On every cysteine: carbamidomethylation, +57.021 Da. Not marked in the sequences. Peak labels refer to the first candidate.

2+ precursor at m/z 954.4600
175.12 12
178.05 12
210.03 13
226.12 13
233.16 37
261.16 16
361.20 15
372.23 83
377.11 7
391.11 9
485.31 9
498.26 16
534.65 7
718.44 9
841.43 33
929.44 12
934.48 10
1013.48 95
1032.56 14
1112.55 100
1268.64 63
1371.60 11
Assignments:
| m/z | ion |
|---|---|
| 175.12 | y1+ +R |
| 361.20 | y2+ +W |
| 498.26 | y3+ +H |
| 841.43 | y6+ +TEL |
| 1013.48 | y8+ +GD |
| 1112.55 | y9+ +V |
| 1268.64 | y11+ +GV |
| 261.16 | b2+ +LF |
| 233.16 | a2+ |
Candidate sequences:
#1 LFESYGVVGDTELHWR - 90%
PTMs: none | Elemental formula: C88H126N22O26 | Calculated mass: 1906.9214 Da | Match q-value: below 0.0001 | Measured neutral mass: 1906.905 Da

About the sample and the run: The sample material stems from Caenorhabditis elegans. Proteins were digested with trypsin. Source instrument: Q Exactive.